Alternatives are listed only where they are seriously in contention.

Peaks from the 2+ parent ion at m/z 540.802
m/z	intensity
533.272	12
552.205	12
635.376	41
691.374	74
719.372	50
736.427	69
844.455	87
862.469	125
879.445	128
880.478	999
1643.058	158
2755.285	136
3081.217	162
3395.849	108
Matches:
  SLGSTFVEIK | probable
Modifications: none | Elemental formula: C49H81N11O16 | Backbone bonds with an ion: 3 of 9 | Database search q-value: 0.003 | Protein: Large ribosomal subunit protein bL9 (rplI, Q181R0) | Protein positions: 123-132 | Residues whose order the peaks leave open: S1-L2, G3-S4, F6-K10
Peak labels:
  635.376 y5
  736.427 y6
  880.478 y8
  862.469 y8-H2O

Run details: The biological source of the sample is Clostridioides difficile 630. Bead-beating lysis, reduction/alkylation, Lys-C/trypsin digestion, C18 desalting, ZIC-HILIC fractionation into 10 fractions; nanoLC C18 (120 min gradient) on Apex Ultra 7 T FT-ICR, data-dependent MS/MS; 15N metabolic labelling of vegetative cells. Conditions of this sample: strain: 630; method: 15N metabolic labelling; ZIC-HILIC fractionation; nanoLC FT-ICR MS/MS. The enzyme used for digestion was trypsin.